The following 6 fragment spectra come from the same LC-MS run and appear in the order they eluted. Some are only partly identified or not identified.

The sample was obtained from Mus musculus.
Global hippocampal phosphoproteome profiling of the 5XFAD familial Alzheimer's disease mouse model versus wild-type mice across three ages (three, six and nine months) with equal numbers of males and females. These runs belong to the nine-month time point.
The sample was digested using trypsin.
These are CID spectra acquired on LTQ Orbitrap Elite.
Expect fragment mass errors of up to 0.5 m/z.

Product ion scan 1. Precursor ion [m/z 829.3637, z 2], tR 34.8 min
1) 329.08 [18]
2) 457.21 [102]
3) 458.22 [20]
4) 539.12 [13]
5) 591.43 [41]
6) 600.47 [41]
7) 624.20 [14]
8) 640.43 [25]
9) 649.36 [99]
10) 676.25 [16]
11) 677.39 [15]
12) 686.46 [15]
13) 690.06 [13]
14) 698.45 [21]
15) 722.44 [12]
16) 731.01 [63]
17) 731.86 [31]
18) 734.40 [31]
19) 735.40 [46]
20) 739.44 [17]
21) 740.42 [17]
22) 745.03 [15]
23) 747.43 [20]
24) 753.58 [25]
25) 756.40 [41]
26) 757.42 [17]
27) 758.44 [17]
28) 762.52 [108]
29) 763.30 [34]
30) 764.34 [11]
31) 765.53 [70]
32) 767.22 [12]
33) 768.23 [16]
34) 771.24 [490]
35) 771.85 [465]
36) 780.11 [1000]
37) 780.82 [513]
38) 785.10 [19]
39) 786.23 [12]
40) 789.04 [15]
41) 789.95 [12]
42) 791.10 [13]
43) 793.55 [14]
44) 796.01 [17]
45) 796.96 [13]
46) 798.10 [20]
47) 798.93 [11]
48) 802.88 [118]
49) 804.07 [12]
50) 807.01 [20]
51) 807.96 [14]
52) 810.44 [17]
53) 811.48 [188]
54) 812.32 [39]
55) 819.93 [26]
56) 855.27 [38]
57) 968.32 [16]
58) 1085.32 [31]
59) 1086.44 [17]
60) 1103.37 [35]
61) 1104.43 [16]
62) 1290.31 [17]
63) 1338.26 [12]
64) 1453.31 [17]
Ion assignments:
y4: 457.21
y8: 855.27
y12^2: 649.36
y14^2: 735.40
b15^2: 756.40
y12-H3PO4^2: 600.47
y12-H2O^2: 640.43
b12-H3PO4: 1103.37
parent-H3PO4^2: 780.11
y4 13C: 458.22
b12-H3PO4 13C: 1104.43
Interpretation: STGDSQNLGSSS(+79.97)PGRK 90%; else STGDSQNLGS(+79.97)SSPGRK 5%
Too few site-determining ions to place the modification firmly.
Modified residues: phosphorylation on S12
Species: Mus musculus
Neutral mass: 1656.713 Da

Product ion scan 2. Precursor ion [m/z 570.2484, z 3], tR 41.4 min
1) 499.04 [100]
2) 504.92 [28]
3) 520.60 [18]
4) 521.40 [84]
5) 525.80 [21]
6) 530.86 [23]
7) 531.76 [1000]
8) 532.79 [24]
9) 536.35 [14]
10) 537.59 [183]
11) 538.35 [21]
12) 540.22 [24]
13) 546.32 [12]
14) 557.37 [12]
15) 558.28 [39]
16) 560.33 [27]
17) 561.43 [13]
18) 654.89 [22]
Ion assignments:
b9^2: 499.04
b12-H3PO4^2: 654.89
y13-H2O^3 or b13^3: 521.40
parent-H3PO4^3: 537.59
Interpretation: ES(+79.97)ALSRASDES(+79.97)LRK 15%; else ES(+79.97)ALS(+79.97)RASDESLRK 10%; else ESALS(+79.97)RASDES(+79.97)LRK 10%; else ESALSRAS(+79.97)DES(+79.97)LRK 10%
Too few site-determining ions to place the modification firmly.
Neutral mass: 1707.723 Da

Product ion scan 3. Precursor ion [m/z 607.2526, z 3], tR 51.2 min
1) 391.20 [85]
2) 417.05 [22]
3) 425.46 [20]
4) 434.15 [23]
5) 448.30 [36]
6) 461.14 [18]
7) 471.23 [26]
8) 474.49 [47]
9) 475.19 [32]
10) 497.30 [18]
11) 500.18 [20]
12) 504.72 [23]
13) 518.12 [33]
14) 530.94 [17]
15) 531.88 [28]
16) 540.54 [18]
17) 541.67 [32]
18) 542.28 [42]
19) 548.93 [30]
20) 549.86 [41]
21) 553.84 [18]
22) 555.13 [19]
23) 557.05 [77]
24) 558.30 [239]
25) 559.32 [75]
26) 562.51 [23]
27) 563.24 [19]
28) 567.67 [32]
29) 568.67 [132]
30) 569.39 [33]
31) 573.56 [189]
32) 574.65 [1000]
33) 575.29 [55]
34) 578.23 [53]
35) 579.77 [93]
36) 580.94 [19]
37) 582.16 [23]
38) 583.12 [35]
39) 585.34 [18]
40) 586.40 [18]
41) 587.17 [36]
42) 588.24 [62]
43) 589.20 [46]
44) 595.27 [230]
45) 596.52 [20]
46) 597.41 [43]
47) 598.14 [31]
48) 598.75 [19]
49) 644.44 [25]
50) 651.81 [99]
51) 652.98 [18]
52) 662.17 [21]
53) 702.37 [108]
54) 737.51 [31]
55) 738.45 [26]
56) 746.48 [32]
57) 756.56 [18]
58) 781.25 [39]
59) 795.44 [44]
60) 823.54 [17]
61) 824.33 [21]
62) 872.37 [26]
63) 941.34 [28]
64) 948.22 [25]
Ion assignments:
y7: 781.25
y7^2: 391.20
y8: 948.22
y10^2: 579.77
y12^2: 651.81
y13^2: 702.37
y15^2: 795.44
b4: 417.05
b5: 518.12
b9: 872.37
b11^2: 568.67
parent-H3PO4^3: 574.65
Interpretation: TESVTSGPLS(+79.97)PEGS(+79.97)PSK 75%; else TESVTSGPLS(+79.97)PEGSPS(+79.97)K 25%
Too few site-determining ions to place the modification firmly.
Species: Mus musculus
Neutral mass: 1818.736 Da

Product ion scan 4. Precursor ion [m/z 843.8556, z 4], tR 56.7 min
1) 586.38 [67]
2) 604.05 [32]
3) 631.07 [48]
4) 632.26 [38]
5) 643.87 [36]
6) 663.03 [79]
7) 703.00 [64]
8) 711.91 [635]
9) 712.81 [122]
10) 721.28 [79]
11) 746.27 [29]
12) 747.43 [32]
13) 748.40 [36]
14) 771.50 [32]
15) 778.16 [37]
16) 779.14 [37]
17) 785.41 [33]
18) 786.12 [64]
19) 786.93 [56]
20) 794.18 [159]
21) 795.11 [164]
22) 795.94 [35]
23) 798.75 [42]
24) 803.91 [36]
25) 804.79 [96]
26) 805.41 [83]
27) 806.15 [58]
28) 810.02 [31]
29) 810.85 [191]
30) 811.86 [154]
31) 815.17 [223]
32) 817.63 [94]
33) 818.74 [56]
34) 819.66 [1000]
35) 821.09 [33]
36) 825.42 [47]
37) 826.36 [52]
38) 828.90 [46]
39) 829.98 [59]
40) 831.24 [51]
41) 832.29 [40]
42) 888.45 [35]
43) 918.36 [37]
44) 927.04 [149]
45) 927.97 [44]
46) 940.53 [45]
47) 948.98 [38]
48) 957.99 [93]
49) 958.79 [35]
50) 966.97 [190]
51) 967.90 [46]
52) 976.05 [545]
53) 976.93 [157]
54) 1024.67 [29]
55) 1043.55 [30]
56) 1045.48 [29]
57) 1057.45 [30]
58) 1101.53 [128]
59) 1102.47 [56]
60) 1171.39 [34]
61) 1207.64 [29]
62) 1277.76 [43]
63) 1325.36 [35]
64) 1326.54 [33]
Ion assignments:
y7: 721.28
y8: 888.45
y11: 1171.39
y14^2: 711.91
b19^2: 940.53
b20^2: 976.05
b23^2: 1101.53
b25^2: 1207.64
b14-H3PO4^2: 643.87
b20-H3PO4^2: 927.04
b20-H2O^2: 966.97
b27-H3PO4^2: 1277.76
parent-H3PO4^4: 819.66
Interpretation: SSTEARPGTSTAGT(+79.97)PDGPEAPPGPDAS(+79.97)PDASFGK 30%; else SSTEARPGTS(+79.97)TAGTPDGPEAPPGPDAS(+79.97)PDASFGK 30%; else SSTEARPGT(+79.97)STAGTPDGPEAPPGPDAS(+79.97)PDASFGK 15%; else SSTEARPGTST(+79.97)AGTPDGPEAPPGPDAS(+79.97)PDASFGK 10%
Too few site-determining ions to place the modification firmly.
Neutral mass: 3371.393 Da

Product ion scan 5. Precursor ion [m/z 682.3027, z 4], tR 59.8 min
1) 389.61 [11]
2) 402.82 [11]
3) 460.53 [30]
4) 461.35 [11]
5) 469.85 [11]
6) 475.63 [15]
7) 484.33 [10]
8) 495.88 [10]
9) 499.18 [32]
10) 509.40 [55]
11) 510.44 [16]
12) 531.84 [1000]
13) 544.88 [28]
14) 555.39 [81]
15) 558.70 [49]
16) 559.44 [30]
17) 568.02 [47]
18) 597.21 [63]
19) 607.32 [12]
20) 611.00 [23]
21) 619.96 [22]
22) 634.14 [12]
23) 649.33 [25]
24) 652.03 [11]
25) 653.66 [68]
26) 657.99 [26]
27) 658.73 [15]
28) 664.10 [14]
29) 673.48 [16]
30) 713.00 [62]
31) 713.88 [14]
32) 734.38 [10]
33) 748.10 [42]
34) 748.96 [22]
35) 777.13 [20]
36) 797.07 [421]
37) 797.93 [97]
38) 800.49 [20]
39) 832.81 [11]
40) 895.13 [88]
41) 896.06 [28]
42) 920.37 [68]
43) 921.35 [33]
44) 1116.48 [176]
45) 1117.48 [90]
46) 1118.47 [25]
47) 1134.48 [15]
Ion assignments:
y9^2: 555.39
y10^2: 619.96
y11^2: 713.00
y13^2: 797.07
y13^3: 531.84
y15^2: 895.13
b8-H2O: 920.37
y19^2 or b10-H2O: 1116.48
Interpretation: ETS(+79.97)PTRGEPVPAWEGKS(+79.97)PEQEVR 70%; else ETSPT(+79.97)RGEPVPAWEGKS(+79.97)PEQEVR 10%; else ET(+79.97)SPTRGEPVPAWEGKS(+79.97)PEQEVR 10%
Too few site-determining ions to place the modification firmly.
Species: Mus musculus
Neutral mass: 2725.182 Da

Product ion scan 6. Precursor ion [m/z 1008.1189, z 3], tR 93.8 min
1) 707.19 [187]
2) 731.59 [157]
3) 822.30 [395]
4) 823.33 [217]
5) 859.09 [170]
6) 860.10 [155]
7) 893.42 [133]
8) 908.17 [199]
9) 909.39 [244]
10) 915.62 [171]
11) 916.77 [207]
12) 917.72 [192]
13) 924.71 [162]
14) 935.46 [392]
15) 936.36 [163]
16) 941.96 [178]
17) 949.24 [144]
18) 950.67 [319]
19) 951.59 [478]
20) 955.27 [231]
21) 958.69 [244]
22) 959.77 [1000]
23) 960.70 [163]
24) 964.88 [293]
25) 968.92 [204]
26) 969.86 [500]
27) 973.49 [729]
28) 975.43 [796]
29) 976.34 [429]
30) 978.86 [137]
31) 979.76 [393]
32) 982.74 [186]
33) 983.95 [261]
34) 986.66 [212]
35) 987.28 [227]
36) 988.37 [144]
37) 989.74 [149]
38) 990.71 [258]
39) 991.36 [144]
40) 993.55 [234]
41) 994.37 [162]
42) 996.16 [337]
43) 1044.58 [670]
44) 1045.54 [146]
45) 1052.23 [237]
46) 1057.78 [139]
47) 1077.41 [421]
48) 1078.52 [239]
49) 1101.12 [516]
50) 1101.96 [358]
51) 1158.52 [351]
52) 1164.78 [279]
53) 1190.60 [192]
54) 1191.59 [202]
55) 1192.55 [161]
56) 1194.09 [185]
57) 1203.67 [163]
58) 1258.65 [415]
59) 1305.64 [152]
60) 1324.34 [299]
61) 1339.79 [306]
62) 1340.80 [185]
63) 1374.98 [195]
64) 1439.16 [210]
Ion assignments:
y6: 707.19
y7: 822.30
y8: 935.46
y10: 1077.41
y11: 1190.60
y12: 1305.64
y19^2: 989.74
y25^2: 1339.79
b8: 908.17
b18^2: 973.49
b20^2: 1044.58
b21^2: 1101.12
b22^2: 1158.52
b23^2: 1194.09
b24^2: 1258.65
b25^2: 1324.34
b17^2 or b26^3: 916.77
parent-H3PO4^3: 975.43
y7 13C: 823.33
y8 13C: 936.36
y10 13C: 1078.52
Interpretation: KSEPSS(+79.97)PDHGSSAIEQDLAALDAEMTQK 65%; else KSEPS(+79.97)SPDHGSSAIEQDLAALDAEMTQK 15%; else KS(+79.97)EPSSPDHGSSAIEQDLAALDAEMTQK 10%
Too few site-determining ions to place the modification firmly.
Neutral mass: 3021.335 Da